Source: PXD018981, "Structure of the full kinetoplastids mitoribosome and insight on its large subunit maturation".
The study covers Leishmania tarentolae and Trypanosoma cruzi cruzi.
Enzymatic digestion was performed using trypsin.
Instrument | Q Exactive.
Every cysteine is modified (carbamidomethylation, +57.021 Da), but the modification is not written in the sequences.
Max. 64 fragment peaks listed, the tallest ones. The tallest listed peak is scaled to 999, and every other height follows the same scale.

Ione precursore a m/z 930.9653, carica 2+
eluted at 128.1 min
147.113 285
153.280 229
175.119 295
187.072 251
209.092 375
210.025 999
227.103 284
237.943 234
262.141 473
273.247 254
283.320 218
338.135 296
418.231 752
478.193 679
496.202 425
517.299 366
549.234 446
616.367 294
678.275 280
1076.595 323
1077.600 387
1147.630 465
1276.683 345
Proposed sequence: EPEGTAEAFDVVVVGVDK
ID confidence: confident
PTMs: none
Molecular formula: C82H129N19O30
Monoisotopic mass: 1859.9153 Da
Error: +0.4 ppm
Intensity explained: 59%
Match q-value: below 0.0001
From protein: Uncharacterized protein (LtaPh_1612200, A0A640KCQ4)
Protein positions: 668-685
Neutral mass: 1859.916 Da
Labelled peaks:
147.113	y1
187.072	internal EG
209.092	b2-18
227.103	b2
262.141	y2
338.135	b3-18
418.231	y4
496.202	b5-18
517.299	y5
616.367	y6
1076.595	y10
1077.600	y10 iso1
1147.630	y11
1276.683	y12